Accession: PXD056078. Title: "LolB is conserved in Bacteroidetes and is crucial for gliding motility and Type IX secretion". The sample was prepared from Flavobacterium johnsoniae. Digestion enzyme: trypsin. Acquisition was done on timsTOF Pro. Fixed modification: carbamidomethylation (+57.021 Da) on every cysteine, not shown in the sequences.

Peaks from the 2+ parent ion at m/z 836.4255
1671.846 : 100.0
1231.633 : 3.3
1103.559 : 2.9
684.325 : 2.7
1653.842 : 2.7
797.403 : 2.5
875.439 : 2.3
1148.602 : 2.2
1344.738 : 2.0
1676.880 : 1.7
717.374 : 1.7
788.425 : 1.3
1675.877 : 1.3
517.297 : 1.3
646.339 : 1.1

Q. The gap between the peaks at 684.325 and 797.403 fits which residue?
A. Observed difference: 113.078. Matching residue: leucine or isoleucine (L/I). Residue mass: 113.084.

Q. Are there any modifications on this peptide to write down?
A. Yes. To be listed: cyclisation to pyroglutamate on the N-terminus.

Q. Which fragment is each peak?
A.
517.297: y4
646.339: y5 +E
717.374: y6 +A
788.425: y7 +A
875.439: y8 +S
1103.559: y10 +DL
1231.633: y11 +K
1344.738: y12 +I
684.325: b6
797.403: b7 +L
1671.846: prec

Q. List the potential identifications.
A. [Gln->pyro-Glu]-QSEIKDLSAAELQEK
Conf.: confident

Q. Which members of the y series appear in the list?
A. y4, y5, y6, y7, y8, y10, y11 and y12.

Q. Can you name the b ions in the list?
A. b6 and b7.